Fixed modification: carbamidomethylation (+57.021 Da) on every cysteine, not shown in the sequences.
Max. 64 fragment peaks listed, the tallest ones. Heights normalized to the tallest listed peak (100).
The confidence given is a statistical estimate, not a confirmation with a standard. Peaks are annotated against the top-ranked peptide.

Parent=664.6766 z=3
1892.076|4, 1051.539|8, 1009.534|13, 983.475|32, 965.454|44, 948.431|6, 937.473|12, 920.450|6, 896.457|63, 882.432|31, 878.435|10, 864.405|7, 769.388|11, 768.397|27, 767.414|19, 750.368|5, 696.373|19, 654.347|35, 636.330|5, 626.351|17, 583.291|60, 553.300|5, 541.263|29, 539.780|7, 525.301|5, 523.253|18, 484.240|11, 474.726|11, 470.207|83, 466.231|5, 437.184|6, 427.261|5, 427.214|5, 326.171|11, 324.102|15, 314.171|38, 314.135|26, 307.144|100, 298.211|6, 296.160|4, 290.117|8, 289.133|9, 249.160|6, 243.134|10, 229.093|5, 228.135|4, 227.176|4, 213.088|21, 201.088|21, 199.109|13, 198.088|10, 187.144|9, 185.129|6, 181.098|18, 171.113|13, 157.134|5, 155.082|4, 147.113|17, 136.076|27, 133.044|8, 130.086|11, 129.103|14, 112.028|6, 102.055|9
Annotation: immonium E (102.06); y1-H2O (129.10); y1-NH3 (130.09); immonium C(cam) (133.04); immonium Y (136.08); y1 (147.11); internal-AI-CO (157.13); a2 (171.11); b2-H2O (181.10); internal-AI (185.13); b2 (199.11); internal-EA (201.09); internal-PD (213.09); internal-IL (227.18); internal-IN (228.14); internal-NN (229.09); internal-IE (243.13); y2-H2O (289.13); y2-NH3 (290.12); internal-IEA-H2O (296.16); internal-AIL (298.21); y2 (307.14); b3 (314.14); internal-IEA (314.17); internal-YC (324.10); internal-PDL (326.17); b4 (427.21); internal-LYC (437.18); b5-H2O (466.23); y3 (470.21); b5 (484.24); b6-H2O (523.25); b6 (541.26); internal-PDLGGI (553.30); y4 (583.29); a7 (626.35); b7-H2O (636.33); b7 (654.35); y5 (696.37); y6 (767.41); b8 (768.40); y7-H2O (878.44); b9 (882.43); y7 (896.46); y17-NH3^2 (937.47); b10 (983.48); y8 (1009.53)
What it could be:
#1 TPDLGGINNTIEAILYCK: 0.99
Mods: only the fixed ones; Chemical formula: C87H142N22O29S; Monoisotopic mass: 1991.0034 Da; Backbone bonds with an ion: 16 of 17; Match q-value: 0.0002; Protein match: methylaspartate ammonia-lyase (TPE_1176, S6A3L3); Position in protein: 332-349

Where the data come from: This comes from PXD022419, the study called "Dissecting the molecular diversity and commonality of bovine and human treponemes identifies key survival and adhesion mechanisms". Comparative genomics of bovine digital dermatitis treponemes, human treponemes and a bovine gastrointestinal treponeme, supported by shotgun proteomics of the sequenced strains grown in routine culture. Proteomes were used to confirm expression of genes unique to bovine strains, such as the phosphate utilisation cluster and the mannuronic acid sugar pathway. Experimental condition: organism: Treponema pedis; material: cell pellet. The sample was digested using trypsin. MS used: Q Exactive.